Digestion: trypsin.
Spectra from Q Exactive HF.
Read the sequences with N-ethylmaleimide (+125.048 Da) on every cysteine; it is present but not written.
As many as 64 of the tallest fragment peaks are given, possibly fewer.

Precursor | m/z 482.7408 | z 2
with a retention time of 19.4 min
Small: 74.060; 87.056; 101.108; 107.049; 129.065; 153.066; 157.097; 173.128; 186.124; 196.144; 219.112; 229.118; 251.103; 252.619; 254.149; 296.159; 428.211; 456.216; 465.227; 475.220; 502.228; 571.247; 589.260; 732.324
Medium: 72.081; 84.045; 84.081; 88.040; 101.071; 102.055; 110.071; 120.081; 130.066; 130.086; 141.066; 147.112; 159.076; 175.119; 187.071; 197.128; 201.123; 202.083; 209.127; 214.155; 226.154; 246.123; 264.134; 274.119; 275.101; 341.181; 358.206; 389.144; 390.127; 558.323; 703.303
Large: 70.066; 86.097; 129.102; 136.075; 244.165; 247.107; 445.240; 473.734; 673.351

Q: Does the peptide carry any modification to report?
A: No, none to report.

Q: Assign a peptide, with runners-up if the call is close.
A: QYDISNPK
Confidence in the match: near certain

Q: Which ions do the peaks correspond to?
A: Imm-P at 70.066 | Imm-Q-NH3 at 84.045 | Imm-K-NH3 at 84.081 | Imm-L/I at 86.097 | Imm-N at 87.056 | Imm-D at 88.040 | a(1) at 101.071 | Imm-K at 101.108 | y(1)-H2O at 129.102 | y(1)-NH3 at 130.086 | Imm-Y at 136.075 | y(1) at 147.112 | int(IS-CO) at 173.128 | int(IS) at 201.123 | int(SN) at 202.083 | y(2)-H2O at 226.154 | int(DI) at 229.118 | y(2) at 244.165 | a(2) at 264.134 | b(2)-H2O at 274.119 | b(2)-NH3 at 275.101 | y(3)-NH3 at 341.181 | y(3) at 358.206 | b(3)-H2O at 389.144 | b(3)-NH3 at 390.127 | y(4)-NH3 at 428.211 | y(4) at 445.240 | precursor-H2O++ at 473.734 | b(4)-H2O at 502.228 | y(5) at 558.323 | b(5)-H2O at 589.260 | y(6) at 673.351 | b(6)-H2O at 703.303

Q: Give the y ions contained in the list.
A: y1, y2, y3, y4, y5 and y6.

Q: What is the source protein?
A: Methanethiol oxidase (Selenbp1, Q8VIF7), residues 334 to 341.